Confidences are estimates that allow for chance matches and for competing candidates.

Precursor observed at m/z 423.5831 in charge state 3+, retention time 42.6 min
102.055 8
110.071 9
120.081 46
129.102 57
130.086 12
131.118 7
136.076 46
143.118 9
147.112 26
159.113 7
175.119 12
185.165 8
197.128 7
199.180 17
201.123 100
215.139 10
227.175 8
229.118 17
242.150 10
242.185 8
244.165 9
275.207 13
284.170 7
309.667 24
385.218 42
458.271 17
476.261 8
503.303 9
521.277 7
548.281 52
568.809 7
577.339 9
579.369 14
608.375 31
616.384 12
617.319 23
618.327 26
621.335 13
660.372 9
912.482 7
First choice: RLDYLGYIKK (99%)
Chemical formula: C60H97N15O15
Calculated mass: 1267.7289 Da
Error: -1.1 ppm
Cleavages seen: 5 of 9
Organism: Nasonia vitripennis
Precursor neutral mass: 1267.727 Da
Annotation:
102.055 8 unassigned
110.071 9 unassigned
120.081 46 unassigned
129.102 57 y1-H2O
130.086 12 y1-NH3
131.118 7 unassigned
136.076 46 imm(Y)
143.118 9 unassigned
147.112 26 y1
159.113 7 unassigned
175.119 12 unassigned
185.165 8 unassigned
197.128 7 unassigned
199.180 17 unassigned
201.123 100 unassigned
215.139 10 unassigned
227.175 8 unassigned
229.118 17 unassigned
242.150 10 unassigned
242.185 8 unassigned
244.165 9 unassigned
275.207 13 y2
284.170 7 unassigned
309.667 24 unassigned
385.218 42 b3
458.271 17 unassigned
476.261 8 unassigned
503.303 9 unassigned
521.277 7 unassigned
548.281 52 b4
568.809 7 unassigned
577.339 9 unassigned
579.369 14 unassigned
608.375 31 y5
616.384 12 unassigned
617.319 23 unassigned
618.327 26 unassigned
621.335 13 unassigned
660.372 9 unassigned
912.482 7 unassigned

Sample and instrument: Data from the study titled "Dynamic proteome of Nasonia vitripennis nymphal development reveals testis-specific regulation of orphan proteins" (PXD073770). Organism of origin: Nasonia vitripennis. Proteins were proteolysed with trypsin. Acquired on Q Exactive HF.